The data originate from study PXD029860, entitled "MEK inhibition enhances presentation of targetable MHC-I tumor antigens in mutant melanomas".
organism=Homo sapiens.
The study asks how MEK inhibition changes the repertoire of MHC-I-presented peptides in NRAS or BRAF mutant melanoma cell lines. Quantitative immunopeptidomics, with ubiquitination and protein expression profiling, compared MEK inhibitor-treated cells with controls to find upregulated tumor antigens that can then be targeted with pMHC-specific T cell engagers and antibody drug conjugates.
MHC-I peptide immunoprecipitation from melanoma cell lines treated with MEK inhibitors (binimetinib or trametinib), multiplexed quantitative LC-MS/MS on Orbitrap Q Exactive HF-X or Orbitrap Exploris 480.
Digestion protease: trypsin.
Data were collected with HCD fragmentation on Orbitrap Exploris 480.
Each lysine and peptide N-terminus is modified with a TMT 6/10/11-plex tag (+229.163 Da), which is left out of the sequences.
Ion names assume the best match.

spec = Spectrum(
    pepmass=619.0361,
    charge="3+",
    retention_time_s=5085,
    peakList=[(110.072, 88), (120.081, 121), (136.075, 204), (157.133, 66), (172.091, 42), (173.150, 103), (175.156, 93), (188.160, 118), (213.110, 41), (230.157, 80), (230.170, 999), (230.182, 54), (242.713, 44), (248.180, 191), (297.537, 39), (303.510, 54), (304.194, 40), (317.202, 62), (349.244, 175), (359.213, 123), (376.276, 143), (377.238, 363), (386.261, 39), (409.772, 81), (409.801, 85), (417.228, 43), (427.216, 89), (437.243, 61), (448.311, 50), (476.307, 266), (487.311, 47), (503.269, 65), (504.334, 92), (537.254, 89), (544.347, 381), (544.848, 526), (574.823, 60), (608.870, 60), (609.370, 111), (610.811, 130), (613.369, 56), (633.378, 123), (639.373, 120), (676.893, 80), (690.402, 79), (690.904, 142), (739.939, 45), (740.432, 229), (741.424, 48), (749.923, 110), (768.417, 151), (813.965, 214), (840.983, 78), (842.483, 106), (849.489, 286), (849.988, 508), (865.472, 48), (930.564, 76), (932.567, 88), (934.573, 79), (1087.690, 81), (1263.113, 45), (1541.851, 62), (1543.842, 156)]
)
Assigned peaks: y(1)+ +K at 376.276, y(2)+ +Q at 504.334, y(3)+ +E at 633.378, y(5)+ +PK at 1087.690, y(5)++ at 544.347, y(6)++ +E at 608.870, y(7)++ +Y at 690.402, y(8)++ +V at 739.939, b(1)+ +F at 377.238, b(2)+ +V at 476.307, b(3)+ +Y at 639.373, b(4)+ +E at 768.417, b(5)+ +P at 865.472, y(2)-NH3+ at 487.311, a(1)+ at 349.244, a(2)+ at 448.311, p-NH3+++ at 613.369, immonium F at 120.081, immonium Y at 136.075, cleaved tag at 230.170
Top hit: FVYEPKEQK, probability 0.99
Calculated monoisotopic mass: 1854.0860 Da
Precursor mass error: +0.3 ppm
Intensity explained: 42%
Bonds covered: 8 of 8
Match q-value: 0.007
Source protein: Gamma-interferon-inducible protein 16 (IFI16, Q16666)
Location: 589-597